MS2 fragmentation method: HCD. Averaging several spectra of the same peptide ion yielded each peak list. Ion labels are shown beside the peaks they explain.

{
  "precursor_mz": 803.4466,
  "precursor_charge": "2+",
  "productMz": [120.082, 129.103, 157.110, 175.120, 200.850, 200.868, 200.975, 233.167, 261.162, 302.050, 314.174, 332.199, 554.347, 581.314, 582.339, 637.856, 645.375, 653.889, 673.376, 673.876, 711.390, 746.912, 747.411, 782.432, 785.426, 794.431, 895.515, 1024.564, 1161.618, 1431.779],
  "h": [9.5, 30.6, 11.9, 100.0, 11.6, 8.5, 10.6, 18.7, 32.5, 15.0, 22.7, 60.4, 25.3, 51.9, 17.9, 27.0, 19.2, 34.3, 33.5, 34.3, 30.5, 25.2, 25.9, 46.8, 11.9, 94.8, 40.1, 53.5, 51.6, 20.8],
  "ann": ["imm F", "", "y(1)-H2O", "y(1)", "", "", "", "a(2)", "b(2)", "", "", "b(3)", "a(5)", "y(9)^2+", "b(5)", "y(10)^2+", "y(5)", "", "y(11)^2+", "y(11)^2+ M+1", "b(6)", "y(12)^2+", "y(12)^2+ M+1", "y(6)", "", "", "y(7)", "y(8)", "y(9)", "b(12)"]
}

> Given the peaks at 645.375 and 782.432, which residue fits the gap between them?
The gap is 137.057, which matches histidine (H), residue mass 137.059.

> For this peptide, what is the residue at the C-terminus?
R (arginine).

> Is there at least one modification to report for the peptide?
Nope.

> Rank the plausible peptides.
IFALHELHNLKDR, probability 99%

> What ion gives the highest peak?
The peak at m/z 175.120 is assigned to y(1), which represents the last residue (R), charge 1+.

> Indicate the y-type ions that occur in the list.
y1, y5, y6, y7, y8, y9, y10, y11 and y12.

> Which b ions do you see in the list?
b2, b3, b5, b6 and b12.

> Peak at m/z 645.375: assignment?
The peak at m/z 645.375 is assigned to y(5), which represents the last 5 residues (NLKDR), charge 1+.